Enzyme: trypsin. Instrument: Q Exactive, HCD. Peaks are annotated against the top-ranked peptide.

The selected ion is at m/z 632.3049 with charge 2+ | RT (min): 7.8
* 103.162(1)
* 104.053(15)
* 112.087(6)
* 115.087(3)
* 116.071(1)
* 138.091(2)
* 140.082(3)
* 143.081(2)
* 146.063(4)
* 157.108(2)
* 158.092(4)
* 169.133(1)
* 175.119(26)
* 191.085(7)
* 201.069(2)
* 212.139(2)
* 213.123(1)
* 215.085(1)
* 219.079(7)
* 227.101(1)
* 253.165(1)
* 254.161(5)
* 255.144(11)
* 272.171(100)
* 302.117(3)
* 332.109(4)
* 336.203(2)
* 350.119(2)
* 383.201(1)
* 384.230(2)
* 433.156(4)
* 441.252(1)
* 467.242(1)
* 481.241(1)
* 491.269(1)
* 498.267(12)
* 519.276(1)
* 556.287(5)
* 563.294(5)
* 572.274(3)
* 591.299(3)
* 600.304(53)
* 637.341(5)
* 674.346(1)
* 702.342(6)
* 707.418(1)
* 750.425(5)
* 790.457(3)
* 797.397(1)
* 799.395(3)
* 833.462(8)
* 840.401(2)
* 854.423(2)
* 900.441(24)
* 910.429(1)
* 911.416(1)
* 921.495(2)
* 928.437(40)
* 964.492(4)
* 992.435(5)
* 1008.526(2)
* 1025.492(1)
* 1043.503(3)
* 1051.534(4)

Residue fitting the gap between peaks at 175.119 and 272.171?
They sit 97.052 apart, and that matches proline (P) (residue mass 97.053).

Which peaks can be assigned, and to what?
175.119 [y1 +R]; 272.171 [y2 +P]; 498.267 [y4 +PE]; 384.230 [y6(2+) +IR]; 219.079 [b2 +MS]; 350.119 [b3 +M]; 992.435 [b8]; 157.108 [y1-H2O]; 158.092 [y1-NH3]; 254.161 [y2-H2O]; 255.144 [y2-NH3]; 383.201 [y3-H2O]; 481.241 [y4-NH3]; 637.341 [y5-NH3]; 750.425 [y6-NH3]; 201.069 [b2-H2O]; 332.109 [b3-H2O]; 433.156 [b4-CH4SO]; 702.342 [b6-CH4SO]; 799.395 [b7-CH4SO]; 928.437 [b8-CH4SO]; 1025.492 [b9-CH4SO]; 191.085 [a2]; 600.304 [precursor-CH4SO(2+)]; 227.101 [internal PE]; 104.053 [immonium M]; 112.087 [immonium R-NH3]

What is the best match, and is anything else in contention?
MSMM[+15.9949]IRPEPR 98%

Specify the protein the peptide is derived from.
Kinesin-like protein KIF3B (Kif3b, Q61771), residues 645 to 654.

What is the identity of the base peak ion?
Ion y2 is the peak at m/z 272.171: the last 2 residues (PR), charge 1+.

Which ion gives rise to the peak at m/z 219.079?
The peak at m/z 219.079 is b2: the first 2 residues (MS), charge 1+.